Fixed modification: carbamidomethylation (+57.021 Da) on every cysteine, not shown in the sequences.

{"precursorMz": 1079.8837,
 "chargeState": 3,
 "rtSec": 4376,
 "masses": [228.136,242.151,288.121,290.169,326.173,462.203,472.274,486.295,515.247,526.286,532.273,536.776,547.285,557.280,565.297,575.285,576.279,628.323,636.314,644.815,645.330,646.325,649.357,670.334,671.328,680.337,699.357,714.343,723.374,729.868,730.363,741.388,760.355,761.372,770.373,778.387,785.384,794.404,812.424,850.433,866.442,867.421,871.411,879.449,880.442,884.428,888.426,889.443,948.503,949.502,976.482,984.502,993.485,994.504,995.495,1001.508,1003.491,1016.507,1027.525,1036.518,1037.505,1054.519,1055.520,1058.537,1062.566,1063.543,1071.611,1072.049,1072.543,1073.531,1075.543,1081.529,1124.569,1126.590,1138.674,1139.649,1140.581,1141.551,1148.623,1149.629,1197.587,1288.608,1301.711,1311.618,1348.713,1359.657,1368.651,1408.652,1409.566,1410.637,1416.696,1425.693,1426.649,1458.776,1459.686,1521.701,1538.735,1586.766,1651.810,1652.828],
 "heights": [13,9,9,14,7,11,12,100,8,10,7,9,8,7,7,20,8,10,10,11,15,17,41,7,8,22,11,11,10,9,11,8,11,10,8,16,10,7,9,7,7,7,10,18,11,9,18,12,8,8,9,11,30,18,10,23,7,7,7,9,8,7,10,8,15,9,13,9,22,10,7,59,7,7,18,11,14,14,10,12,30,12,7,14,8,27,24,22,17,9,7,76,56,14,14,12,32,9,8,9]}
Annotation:
| m/z | ion |
|---|---|
| 290.169 | y2+ |
| 486.295 | y4+ |
| 649.357 | y5+ |
| 778.387 | y6+ |
| 879.449 | y7+ |
| 993.485 | y8+ |
| 1197.587 | y10+ |
| 1311.618 | y11+ |
| 1368.651 | y12+ |
| 1538.735 | y14+ |
| 1651.810 | y15+ |
| 462.203 | b5+ |
| 575.285 | b6+ |
| 646.325 | b7+ |
| 760.355 | b8+ |
| 888.426 | b9+ |
| 1001.508 | b10+ |
| 1072.543 | b11+ |
| 1288.608 | b13+ |
| 1359.657 | b14+ |
| 1586.766 | b16+ |
| 761.372 | y6-NH3+ |
| 976.482 | y8-NH3+ |
| 1408.652 | y13-NH3+ |
| 1521.701 | y14-NH3+ |
| 557.280 | b6-H2O+ |
| 871.411 | b9-NH3+ |
| 1054.519 | b11-H2O+ |
| 1055.520 | b11-NH3+ |
| 547.285 | a6+ |
| 228.136 | int VQ |
| 242.151 | int QL |
| 288.121 | int ATD |
Peptide call: AFAGDIANQLATDAVQILGGNGFNTEYPVE(+14.02)K
How sure: 65%
Other contenders: AFAGDIANQLATDAVQILGGNGFNTEYPVEK(+14.02), 20%
Protein: Medium-chain specific acyl-CoA dehydrogenase, mitochondrial (ACADM, P11310) | Position in protein: 359-389

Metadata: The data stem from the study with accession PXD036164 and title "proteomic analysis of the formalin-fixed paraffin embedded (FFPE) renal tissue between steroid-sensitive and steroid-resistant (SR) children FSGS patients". The sample is from Homo sapiens. Sample details: material: kidney biopsy, formalin-fixed paraffin-embedded; clinical group: focal segmental glomerulosclerosis (children). Proteins were digested with trypsin. Run on Q Exactive HF, fragmented with HCD.